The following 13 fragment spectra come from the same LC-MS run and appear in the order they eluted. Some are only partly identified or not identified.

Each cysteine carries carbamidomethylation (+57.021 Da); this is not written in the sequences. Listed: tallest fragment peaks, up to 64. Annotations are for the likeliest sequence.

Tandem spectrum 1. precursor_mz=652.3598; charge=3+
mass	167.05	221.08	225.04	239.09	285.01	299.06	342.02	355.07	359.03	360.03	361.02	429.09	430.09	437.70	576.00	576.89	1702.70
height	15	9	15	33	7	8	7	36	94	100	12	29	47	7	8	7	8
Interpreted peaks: -
Likeliest peptide: no reliable match

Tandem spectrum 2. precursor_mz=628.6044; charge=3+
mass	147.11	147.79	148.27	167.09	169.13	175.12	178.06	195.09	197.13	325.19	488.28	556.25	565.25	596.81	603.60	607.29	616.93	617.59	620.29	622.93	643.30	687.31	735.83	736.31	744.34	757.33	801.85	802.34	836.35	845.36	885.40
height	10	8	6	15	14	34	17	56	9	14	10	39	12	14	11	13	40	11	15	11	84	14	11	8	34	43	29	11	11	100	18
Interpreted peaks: y1 +R at 175.12, y4 +ELA at 488.28, y11²⁺ at 687.31, y12²⁺ +N at 744.34, y13²⁺ +D at 801.85, y14²⁺ +S at 845.36, b2 +GH at 195.09, y12-NH3²⁺ at 735.83, y14-H2O²⁺ at 836.35, a2 at 167.09, p-NH3³⁺ at 622.93
Likeliest peptide: GHSDNPENNRCDELAR
Confidence: 0.90
Backbone bonds with an ion: 6 of 15

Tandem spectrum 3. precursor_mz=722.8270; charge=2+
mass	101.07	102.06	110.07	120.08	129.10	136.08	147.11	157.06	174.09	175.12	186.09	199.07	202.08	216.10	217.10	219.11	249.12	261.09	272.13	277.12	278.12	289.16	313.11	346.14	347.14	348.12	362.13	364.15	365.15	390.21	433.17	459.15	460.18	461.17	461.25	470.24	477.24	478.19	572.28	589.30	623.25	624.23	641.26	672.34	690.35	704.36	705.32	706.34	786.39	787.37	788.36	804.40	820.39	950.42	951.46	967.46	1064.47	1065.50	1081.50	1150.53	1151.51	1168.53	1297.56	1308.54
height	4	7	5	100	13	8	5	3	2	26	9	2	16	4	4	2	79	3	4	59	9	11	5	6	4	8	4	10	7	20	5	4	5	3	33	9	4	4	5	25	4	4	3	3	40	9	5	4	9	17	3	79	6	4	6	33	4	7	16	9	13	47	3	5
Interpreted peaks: -
Likeliest peptide: none found

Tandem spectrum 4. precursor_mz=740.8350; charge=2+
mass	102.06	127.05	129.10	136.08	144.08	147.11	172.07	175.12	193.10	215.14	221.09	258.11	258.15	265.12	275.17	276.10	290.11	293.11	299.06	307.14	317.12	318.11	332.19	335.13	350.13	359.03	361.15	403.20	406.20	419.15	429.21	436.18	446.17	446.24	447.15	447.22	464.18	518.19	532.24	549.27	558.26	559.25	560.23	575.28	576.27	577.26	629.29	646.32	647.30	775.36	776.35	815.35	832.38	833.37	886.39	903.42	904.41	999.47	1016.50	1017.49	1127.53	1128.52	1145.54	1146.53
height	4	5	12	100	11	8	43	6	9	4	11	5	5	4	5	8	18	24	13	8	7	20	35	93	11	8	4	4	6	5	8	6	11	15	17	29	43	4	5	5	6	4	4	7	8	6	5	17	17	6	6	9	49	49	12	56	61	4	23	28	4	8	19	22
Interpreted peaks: -
Likeliest peptide: unknown

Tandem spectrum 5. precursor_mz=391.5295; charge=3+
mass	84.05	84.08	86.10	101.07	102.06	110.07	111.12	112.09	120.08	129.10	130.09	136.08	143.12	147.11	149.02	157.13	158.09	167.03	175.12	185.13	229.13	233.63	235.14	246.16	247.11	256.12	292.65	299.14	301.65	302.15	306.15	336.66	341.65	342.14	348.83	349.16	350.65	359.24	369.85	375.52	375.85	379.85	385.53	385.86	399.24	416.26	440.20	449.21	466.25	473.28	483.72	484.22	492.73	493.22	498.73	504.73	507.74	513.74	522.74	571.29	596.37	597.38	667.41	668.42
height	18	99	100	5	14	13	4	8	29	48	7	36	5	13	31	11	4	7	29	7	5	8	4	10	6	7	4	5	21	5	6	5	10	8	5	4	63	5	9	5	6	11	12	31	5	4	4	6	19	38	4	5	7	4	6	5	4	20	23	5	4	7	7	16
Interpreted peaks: -
Likeliest peptide: no reliable match

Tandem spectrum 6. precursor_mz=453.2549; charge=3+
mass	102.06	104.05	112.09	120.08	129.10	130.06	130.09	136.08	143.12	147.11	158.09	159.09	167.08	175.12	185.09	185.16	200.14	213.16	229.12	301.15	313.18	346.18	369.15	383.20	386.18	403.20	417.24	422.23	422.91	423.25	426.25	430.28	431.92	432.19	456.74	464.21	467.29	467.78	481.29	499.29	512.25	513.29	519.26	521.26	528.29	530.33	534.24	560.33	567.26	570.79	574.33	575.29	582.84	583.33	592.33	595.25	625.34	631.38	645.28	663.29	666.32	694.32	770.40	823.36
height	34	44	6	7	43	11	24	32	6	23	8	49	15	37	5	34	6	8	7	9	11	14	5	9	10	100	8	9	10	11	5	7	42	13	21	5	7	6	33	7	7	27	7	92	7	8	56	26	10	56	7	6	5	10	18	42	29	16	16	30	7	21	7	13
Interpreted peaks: y1 +K at 147.11, y5 at 575.29, b9²⁺ at 513.29, y1-H2O at 129.10, y1-NH3 at 130.09, p-CH4SO³⁺ at 431.92, imm M at 104.05, imm R-NH3 at 112.09, imm W at 159.09
Likeliest peptide: M[Oxidation]RRPIIAGNWK
Confidence: 0.60
Likely interfering peptide: KGDMYVEMGGNR [z=3] - y1 at 175.12, b3 at 301.15, y3 at 346.18, y4 at 403.20, b4 at 432.19, y5 at 534.24, b5 at 595.25, y6 at 663.29, b6 at 694.32, b7 at 823.36

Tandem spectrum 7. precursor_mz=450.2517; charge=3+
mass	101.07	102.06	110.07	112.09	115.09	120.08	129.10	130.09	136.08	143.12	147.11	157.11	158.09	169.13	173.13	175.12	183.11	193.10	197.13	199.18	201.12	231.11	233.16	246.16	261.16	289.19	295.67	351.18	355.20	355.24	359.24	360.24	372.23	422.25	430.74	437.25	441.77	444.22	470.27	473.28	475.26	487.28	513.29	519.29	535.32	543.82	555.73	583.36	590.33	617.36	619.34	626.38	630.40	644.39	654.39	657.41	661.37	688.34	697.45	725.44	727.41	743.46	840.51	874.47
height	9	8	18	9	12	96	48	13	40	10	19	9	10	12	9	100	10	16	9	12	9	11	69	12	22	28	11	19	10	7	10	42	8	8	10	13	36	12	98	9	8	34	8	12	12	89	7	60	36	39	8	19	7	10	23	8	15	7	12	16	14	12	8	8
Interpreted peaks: -
Likeliest peptide: no reliable match

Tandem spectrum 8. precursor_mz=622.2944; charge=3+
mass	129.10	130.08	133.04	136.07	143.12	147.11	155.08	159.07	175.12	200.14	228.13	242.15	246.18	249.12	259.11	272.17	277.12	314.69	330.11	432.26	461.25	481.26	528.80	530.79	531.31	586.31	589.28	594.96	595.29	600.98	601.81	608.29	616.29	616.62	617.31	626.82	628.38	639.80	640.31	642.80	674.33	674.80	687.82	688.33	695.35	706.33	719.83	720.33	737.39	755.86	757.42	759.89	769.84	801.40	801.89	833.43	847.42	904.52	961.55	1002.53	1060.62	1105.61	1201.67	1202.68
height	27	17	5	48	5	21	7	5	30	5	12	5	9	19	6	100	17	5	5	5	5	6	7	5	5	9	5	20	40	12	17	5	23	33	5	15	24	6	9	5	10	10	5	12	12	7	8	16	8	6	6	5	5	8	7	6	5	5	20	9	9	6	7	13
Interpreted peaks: y1 +K at 147.11, y2 +V at 246.18, y10²⁺ at 626.82, y11²⁺ +H at 695.35, y1-NH3 at 130.08, b3-NH3 at 330.11, b11-H2O²⁺ at 639.80, p-H2O³⁺ at 616.29, p-NH3³⁺ at 616.62, imm Y at 136.07
Likeliest peptide: QAM[Oxidation]EHGLREVECYVK
Confidence: 0.75

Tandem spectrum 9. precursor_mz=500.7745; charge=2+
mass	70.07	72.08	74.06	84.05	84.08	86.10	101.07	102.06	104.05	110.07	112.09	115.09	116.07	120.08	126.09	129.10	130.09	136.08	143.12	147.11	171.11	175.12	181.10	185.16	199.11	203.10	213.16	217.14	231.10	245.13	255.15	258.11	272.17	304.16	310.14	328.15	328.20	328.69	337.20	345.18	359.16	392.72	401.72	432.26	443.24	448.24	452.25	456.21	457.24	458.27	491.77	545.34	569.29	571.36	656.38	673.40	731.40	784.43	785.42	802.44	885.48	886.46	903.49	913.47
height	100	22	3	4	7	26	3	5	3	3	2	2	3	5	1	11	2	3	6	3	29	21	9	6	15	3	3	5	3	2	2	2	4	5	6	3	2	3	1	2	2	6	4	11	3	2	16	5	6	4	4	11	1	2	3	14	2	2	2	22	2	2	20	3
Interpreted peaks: -
Likeliest peptide: unidentified

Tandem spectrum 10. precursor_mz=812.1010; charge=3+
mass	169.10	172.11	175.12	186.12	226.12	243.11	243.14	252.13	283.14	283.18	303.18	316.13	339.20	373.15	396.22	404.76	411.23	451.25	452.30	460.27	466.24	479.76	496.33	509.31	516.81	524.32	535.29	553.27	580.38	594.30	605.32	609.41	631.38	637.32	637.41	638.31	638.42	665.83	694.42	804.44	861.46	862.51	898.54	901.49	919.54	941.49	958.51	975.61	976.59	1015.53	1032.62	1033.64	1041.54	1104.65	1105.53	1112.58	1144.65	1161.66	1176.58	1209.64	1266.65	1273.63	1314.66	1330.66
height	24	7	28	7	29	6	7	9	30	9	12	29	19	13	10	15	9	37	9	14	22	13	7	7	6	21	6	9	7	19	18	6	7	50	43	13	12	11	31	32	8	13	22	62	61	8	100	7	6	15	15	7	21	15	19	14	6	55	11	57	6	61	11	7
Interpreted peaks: -
Likeliest peptide: no peptide assigned

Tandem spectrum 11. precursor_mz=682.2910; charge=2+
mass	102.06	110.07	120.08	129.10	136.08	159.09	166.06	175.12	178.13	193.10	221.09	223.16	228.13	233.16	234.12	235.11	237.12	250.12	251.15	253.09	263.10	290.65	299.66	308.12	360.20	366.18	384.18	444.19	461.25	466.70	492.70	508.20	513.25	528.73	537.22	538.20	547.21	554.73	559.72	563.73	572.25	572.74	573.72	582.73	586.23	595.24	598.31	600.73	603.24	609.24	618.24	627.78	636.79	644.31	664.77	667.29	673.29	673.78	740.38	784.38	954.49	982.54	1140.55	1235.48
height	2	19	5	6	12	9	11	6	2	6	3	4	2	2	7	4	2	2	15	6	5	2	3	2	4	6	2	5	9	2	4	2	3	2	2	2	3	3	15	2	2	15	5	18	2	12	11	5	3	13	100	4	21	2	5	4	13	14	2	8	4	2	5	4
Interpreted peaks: -
Likeliest peptide: unidentified

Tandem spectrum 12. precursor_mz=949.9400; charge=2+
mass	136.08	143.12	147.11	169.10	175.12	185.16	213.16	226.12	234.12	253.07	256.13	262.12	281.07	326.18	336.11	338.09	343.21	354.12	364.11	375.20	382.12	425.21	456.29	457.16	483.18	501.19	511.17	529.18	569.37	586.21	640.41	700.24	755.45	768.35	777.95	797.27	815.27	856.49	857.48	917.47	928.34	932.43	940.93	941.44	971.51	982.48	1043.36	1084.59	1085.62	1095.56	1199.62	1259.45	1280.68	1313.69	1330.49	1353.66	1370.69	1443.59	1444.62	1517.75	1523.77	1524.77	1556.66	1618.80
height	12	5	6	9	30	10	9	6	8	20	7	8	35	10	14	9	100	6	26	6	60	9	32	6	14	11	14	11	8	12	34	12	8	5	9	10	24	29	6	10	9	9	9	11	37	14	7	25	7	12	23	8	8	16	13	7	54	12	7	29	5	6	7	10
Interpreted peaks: -
Likeliest peptide: unassigned

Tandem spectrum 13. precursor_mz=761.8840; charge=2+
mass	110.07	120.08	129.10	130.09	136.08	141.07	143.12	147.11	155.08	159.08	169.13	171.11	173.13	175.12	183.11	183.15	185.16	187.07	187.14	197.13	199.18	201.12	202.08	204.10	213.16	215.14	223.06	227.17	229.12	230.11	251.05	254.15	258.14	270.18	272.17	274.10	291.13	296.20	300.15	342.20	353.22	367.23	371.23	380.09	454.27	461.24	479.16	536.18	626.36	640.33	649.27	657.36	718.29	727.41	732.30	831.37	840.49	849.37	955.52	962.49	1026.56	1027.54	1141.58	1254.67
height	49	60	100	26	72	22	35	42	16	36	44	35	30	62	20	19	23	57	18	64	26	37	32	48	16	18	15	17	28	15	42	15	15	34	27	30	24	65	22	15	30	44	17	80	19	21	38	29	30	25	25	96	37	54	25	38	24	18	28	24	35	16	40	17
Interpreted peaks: -
Likeliest peptide: unassigned
Some peaks fit a peptide that may have been co-isolated: VGILDADITGPSIPR [z=2] - y1 at 175.12, b3 at 270.18, y2 at 272.17, y6 at 626.36, y7 at 727.41, y8 at 840.49, y9 at 955.52, y10 at 1026.56, y11 at 1141.58, y12 at 1254.67

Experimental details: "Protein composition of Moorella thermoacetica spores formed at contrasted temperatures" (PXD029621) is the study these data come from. The specimen is from Moorella thermoacetica ATCC 39073. Spores lysed by bead beating, proteins given a short SDS-PAGE migration and in-gel trypsin digestion; nanoLC C18 75-min gradient on a Q Exactive Plus, data-dependent HCD, label-free spectral counting. Experimental condition: strain: ATCC 39073; material: spores; treatment: sporulation at 55 °C; medium: meat liver agar; extract: total spore protein extract. Protein digestion was performed with trypsin. Instrument: Exactive Plus, HCD.